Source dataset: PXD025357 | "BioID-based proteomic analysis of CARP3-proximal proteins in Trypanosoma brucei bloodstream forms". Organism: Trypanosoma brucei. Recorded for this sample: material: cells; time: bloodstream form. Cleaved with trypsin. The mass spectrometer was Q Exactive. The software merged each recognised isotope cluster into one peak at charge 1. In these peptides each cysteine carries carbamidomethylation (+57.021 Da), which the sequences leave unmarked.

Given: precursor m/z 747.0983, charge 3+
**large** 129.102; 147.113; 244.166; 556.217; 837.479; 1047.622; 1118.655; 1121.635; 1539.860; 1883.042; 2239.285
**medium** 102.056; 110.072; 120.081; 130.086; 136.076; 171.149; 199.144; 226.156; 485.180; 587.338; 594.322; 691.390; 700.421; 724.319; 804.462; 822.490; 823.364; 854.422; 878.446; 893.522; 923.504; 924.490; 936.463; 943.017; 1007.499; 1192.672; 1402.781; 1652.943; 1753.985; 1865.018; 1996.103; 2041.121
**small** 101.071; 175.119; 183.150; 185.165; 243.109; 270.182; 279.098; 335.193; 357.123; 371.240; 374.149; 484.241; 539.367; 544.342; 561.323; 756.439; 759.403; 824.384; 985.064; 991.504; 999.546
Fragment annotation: 244.166 = y2; 1121.635 = b11; 1883.042 = b18; 2239.285 = prec; 1047.622 = y9; 837.479 = y7; 1118.655 = y10; 129.102 = y1-H2O; 147.113 = y1; 1539.860 = b15; 110.072 = immonium H; 171.149 = a2; 1652.943 = b16; 1865.018 = b18-H2O; 1192.672 = b12; 893.522 = b9; 226.156 = y2-H2O; 822.490 = b8; 199.144 = b2; 130.086 = y1-NH3; 1996.103 = b19; 1753.985 = b17; 804.462 = b8-H2O; 2041.121 = y19; 1402.781 = b14; 700.421 = y6; 587.338 = y5; 102.056 = immonium E; 539.367 = b5; 561.323 = b11^2; 270.182 = b3
Sequence: VVALRPADALDAPLHLTEIPK (confidence 99%)
Molecular formula: C102H171N27O29; Error: -0.2 ppm; Explained intensity: 71%; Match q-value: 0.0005